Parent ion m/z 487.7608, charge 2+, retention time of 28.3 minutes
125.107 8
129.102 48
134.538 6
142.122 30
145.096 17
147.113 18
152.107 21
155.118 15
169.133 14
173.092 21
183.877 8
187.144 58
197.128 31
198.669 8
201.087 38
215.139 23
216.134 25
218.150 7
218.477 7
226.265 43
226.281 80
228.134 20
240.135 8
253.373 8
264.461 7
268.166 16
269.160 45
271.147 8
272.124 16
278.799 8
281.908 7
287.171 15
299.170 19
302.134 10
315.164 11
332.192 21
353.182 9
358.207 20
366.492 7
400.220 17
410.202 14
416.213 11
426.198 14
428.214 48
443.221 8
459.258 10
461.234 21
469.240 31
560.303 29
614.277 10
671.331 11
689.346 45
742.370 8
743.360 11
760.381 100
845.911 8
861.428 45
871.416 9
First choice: LTAEVENAK (0.99)
Monoisotopic mass: 973.5080 Da
Mass error: -1.0 ppm
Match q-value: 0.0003
Observed mass: 973.507 Da
Order taken from the database: none
Annotated peaks: y1 (147.113), y2 (218.150), y3 (332.192), y4 (461.234), y5 (560.303), y6 (689.346), y7 (760.381), y8 (861.428), b2 (215.139), y1-H2O (129.102), y3-NH3 (315.164), y4-H2O (443.221), y6-H2O (671.331), y7-H2O (742.370), y7-NH3 (743.360), b2-H2O (197.128), b3-H2O (268.166), a2 (187.144), int(TAE) (302.134)

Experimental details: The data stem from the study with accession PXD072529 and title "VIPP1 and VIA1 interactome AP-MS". The study covers Synechocystis sp. PCC 6803 and Chlamydomonas reinhardtii. Digitonin lysis, anti-VIPP1 (Protein A Dynabeads) or anti-FLAG M2 immunoprecipitation, SDS-PAGE, in-gel reduction, alkylation and trypsin digestion; nano-LC C18 with Orbitrap Exploris 480 FAIMS DDA or Orbitrap Astral DIA. Sample details: extract: co-immunoprecipitation eluate, in-gel trypsin digest. Digestion of the proteins employed trypsin. The technique used to fragment the peptides was HCD.